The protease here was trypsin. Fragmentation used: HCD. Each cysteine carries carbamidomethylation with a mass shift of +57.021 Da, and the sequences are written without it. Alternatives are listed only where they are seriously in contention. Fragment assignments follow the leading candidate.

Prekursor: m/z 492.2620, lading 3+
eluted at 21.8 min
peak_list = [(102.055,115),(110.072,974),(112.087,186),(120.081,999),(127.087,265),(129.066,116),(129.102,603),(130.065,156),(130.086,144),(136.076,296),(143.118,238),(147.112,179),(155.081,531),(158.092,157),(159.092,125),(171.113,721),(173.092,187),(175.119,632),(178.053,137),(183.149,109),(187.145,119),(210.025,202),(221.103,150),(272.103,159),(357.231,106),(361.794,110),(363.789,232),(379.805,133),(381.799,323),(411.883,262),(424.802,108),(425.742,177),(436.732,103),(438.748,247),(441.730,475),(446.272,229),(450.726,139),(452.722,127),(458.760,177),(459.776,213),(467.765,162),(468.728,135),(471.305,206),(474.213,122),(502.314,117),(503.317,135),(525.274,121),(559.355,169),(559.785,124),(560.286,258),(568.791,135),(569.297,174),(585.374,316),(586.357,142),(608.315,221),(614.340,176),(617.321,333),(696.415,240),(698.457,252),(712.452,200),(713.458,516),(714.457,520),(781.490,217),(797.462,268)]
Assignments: y1 = 175.119, y4 = 446.272, y5 = 559.355, y6 = 696.415, y7 = 797.462, y8++ = 467.765, y9++ = 525.274, y10++ = 568.791, y11++ = 617.321, y11+++ = 411.883, b2 = 171.113, y1-NH3 = 158.092, y8-H2O++ = 458.760, y10-H2O++ = 559.785, y10-NH3++ = 560.286, y11-H2O++ = 608.315, a2 = 143.118, imm(H) = 110.072, imm(R-NH3) = 112.087, y10++ isotope = 569.297
Candidates, best first:
- LGAPSN[Deamidated]HTHLALSR (98%)
Modifications: deamidation on N6
Molecular formula: C63H103N21O20
Precursor error: -3.2 ppm
Share of listed intensity explained: 36%
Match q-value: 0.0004
Measured neutral mass: 1473.764 Da